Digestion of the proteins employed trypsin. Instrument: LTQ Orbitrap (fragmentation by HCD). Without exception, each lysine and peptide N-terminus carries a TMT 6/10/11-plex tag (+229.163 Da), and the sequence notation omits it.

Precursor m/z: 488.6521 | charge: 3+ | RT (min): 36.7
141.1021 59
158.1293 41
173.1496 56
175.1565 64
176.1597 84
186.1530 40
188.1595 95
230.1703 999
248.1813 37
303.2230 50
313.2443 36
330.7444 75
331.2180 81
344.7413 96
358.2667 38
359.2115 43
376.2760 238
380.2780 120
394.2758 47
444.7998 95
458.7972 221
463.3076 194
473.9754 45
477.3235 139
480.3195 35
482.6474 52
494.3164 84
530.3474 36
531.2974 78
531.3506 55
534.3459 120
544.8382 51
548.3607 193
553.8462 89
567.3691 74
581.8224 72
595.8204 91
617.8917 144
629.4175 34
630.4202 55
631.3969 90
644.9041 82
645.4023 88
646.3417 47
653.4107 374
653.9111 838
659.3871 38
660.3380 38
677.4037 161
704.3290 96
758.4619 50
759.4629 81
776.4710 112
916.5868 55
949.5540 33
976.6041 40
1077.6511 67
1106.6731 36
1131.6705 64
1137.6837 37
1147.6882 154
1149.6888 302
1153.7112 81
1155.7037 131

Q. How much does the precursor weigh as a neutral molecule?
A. That works out to 1462.934 Da: (m/z − 1.00728) × 3.

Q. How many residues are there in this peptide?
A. A total of 7 residues.

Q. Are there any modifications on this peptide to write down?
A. None.

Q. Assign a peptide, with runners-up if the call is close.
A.
1. TKVEATK | very high

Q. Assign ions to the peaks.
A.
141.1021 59 unassigned
158.1293 41 unassigned
173.1496 56 unassigned
175.1565 64 unassigned
176.1597 84 unassigned
186.1530 40 unassigned
188.1595 95 unassigned
230.1703 999 tag ion
248.1813 37 unassigned
303.2230 50 a_1
313.2443 36 unassigned
330.7444 75 unassigned
331.2180 81 b_1
344.7413 96 b_2²⁺
358.2667 38 y_1-H2O
359.2115 43 unassigned
376.2760 238 y_1
380.2780 120 unassigned
394.2758 47 b_3²⁺
444.7998 95 unassigned
458.7972 221 b_4²⁺
463.3076 194 unassigned
473.9754 45 unassigned
477.3235 139 y_2
480.3195 35 unassigned
482.6474 52 prec-H2O³⁺
494.3164 84 b_5²⁺
530.3474 36 y_3-H2O
531.2974 78 unassigned
531.3506 55 unassigned
534.3459 120 unassigned
544.8382 51 b_6²⁺
548.3607 193 y_3
553.8462 89 unassigned
567.3691 74 y_6²⁺
581.8224 72 unassigned
595.8204 91 unassigned
617.8917 144 unassigned
629.4175 34 unassigned
630.4202 55 unassigned
631.3969 90 unassigned
644.9041 82 unassigned
645.4023 88 unassigned
646.3417 47 unassigned
653.4107 374 unassigned
653.9111 838 unassigned
659.3871 38 y_4-H2O
660.3380 38 unassigned
677.4037 161 y_4
704.3290 96 unassigned
758.4619 50 y_5-H2O
759.4629 81 unassigned
776.4710 112 y_5
916.5868 55 b_4
949.5540 33 unassigned
976.6041 40 unassigned
1077.6511 67 unassigned
1106.6731 36 unassigned
1131.6705 64 unassigned
1137.6837 37 unassigned
1147.6882 154 unassigned
1149.6888 302 unassigned
1153.7112 81 unassigned
1155.7037 131 unassigned

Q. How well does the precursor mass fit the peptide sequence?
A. Calculated m/z: 488.6515; error: +1.2 ppm.

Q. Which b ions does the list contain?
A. b1, b2, b3, b4, b5 and b6.

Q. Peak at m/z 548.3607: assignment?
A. The peak at m/z 548.3607 is the ion y_3, which here means the last 3 residues (ATK), charge 1+.

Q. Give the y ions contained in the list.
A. y1, y2, y3, y4, y5 and y6.